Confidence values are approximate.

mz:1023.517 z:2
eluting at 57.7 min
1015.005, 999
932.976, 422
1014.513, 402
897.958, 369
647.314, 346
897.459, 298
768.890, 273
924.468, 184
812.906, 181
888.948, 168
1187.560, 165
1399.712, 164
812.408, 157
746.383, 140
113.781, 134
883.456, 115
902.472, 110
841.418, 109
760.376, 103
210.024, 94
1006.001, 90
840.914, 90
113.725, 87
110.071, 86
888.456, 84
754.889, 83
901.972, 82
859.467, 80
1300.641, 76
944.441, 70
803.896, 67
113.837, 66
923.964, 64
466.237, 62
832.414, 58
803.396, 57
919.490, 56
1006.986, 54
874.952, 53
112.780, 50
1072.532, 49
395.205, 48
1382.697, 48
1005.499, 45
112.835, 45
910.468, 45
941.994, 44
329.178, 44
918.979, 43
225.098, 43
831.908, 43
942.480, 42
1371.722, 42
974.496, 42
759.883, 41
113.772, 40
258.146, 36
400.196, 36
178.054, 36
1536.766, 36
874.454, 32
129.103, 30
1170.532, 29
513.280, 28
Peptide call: QDRISGASEKDIVHSGLAY
Confidence: high
Mods: none | Intensity explained: 81% | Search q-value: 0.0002 | Source protein: Glutamate dehydrogenase 1, mitochondrial (GLUD1, P00367) | Protein positions: 494-512 | Protein's organism: Homo sapiens | Observed mass: 2045.019 Da | Stretches of unproven order: Q1-D2, S5-E9
Peaks accounted for: 110.071: imm(H); 225.098: int(HS); 258.146: int(EK); 395.205: int(HSGL); 400.196: b3; 513.280: b4; 647.314: y6; 746.383: y7; 759.883: b14-H2O^2+; 760.376: b14-NH3^2+; 768.890: b14^2+; 803.396: b15-H2O^2+; 803.896: b15-NH3^2+; 812.408: b15^2+; 812.906: b15^2+ M+1; 831.908: b16-H2O^2+; 832.414: b16-NH3^2+; 840.914: b16^2+; 841.418: b16^2+ M+1; 859.467: y8; 888.456: b17-H2O^2+; 888.948: b17-NH3^2+; 897.459: b17^2+; 897.958: b17^2+ M+1; 901.972: y17^2+; 902.472: y17^2+ M+1; 923.964: b18-H2O^2+; 924.468: b18-NH3^2+; 932.976: b18^2+; 944.441: b9; 974.496: y9; 1014.513: parent-H2O^2+; 1015.005: parent-NH3^2+; 1072.532: b10; 1170.532: b11-NH3; 1187.560: b11; 1300.641: b12; 1371.722: a13; 1382.697: b13-NH3; 1399.712: b13; 1536.766: b14

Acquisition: The sample derives from Homo sapiens. Sample details: material: prefrontal cortex, sarkosyl-insoluble filament extract; clinical group: FTLD-TDP type C; extract: sarkosyl-insoluble, chymotrypsin digest; fraction: 3. The digest was prepared with chymotrypsin. Instrument: Q Exactive Plus; fragmentation: HCD.